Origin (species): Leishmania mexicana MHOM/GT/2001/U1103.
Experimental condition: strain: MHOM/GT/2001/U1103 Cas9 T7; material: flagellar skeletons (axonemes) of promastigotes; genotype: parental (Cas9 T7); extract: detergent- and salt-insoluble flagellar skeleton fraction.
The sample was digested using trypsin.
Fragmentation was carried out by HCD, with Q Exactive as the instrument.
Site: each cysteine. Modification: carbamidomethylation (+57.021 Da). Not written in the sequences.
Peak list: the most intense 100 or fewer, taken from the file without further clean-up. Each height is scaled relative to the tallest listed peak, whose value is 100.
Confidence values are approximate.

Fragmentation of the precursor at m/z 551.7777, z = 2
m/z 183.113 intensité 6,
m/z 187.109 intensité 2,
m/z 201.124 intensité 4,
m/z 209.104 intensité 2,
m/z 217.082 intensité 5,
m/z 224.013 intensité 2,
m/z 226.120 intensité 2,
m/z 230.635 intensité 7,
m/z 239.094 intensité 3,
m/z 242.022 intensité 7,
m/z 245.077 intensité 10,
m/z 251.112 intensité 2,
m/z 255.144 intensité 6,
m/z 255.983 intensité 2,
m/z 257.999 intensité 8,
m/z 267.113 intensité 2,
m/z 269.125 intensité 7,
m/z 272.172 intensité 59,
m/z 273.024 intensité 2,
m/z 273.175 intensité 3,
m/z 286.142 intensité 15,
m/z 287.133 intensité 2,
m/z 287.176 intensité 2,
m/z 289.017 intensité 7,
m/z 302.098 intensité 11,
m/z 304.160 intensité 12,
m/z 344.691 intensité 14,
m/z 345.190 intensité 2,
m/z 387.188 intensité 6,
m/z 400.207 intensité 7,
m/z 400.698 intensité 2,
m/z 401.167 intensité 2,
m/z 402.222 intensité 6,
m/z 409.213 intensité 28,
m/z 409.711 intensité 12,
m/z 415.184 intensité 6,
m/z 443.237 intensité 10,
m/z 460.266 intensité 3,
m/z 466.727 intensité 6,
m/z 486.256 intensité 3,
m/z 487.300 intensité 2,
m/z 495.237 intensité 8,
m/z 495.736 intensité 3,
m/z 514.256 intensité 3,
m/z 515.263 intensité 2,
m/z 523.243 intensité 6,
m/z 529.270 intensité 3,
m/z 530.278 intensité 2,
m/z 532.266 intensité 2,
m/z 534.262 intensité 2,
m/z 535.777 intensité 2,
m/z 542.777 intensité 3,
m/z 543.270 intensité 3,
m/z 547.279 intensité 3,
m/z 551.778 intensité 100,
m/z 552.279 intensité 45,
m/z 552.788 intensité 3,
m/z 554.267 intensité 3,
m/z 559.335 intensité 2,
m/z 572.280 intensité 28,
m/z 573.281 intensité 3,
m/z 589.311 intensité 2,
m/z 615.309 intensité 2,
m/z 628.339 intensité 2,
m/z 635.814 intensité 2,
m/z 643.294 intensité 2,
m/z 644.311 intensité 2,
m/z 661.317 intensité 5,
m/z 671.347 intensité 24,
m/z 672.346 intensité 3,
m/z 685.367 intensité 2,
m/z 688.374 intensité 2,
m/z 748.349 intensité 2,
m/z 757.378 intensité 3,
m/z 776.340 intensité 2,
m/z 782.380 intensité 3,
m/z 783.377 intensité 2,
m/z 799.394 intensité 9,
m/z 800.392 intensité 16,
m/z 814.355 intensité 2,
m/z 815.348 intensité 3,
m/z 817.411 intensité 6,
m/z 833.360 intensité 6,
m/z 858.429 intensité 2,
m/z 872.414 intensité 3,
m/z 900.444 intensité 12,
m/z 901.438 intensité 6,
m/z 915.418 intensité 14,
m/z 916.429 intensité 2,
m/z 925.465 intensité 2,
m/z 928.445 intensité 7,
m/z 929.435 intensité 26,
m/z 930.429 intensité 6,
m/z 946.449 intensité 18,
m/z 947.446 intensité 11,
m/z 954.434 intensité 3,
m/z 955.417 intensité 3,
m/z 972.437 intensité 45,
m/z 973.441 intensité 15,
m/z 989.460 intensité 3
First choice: LGDEVERER
Reliability: 99%
Other possibilities: -
Mods: none | Mass error: -0.5 ppm | Cleavages seen: 8 of 8 | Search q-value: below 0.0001 | Measured neutral mass: 1101.541 Da | Order taken from the database: none
Assigned peaks: 551.778 prec²⁺; 972.437 y8-NH3; 552.279 prec²⁺ iso1; 572.280 y4-NH3; 409.213 y6²⁺; 671.347 y5-NH3; 800.392 y6-NH3; 286.142 b3; 973.441 y8-NH3 iso1; 344.691 y5²⁺; 915.418 y7-NH3; 304.160 y2; 900.444 a8; 409.711 y6²⁺ iso1; 302.098 int. GDE; 245.077 int. DE; 443.237 y3-NH3; 799.394 b7; 495.237 y8²⁺; 928.445 b8; 400.207 b7²⁺; 466.727 y7²⁺; 415.184 b4; 817.411 y6; 387.188 a4; 217.082 int. DE-CO; 782.380 b7-NH3; 495.736 y8²⁺ iso1; 514.256 b5; 672.346 y5-NH3 iso1; 543.270 prec-NH3²⁺; 486.256 a5; 989.460 y8; 573.281 y4-NH3 iso1; 460.266 y3; 542.777 prec-H2O²⁺; 688.374 y5; 916.429 y7-NH3 iso1; 401.167 int. GDEV; 345.190 y5²⁺ iso1; 515.263 b5 iso1; 643.294 b6; 783.377 b7-NH3 iso1; 400.698 y6-NH3²⁺; 589.311 y4; 287.133 y2-NH3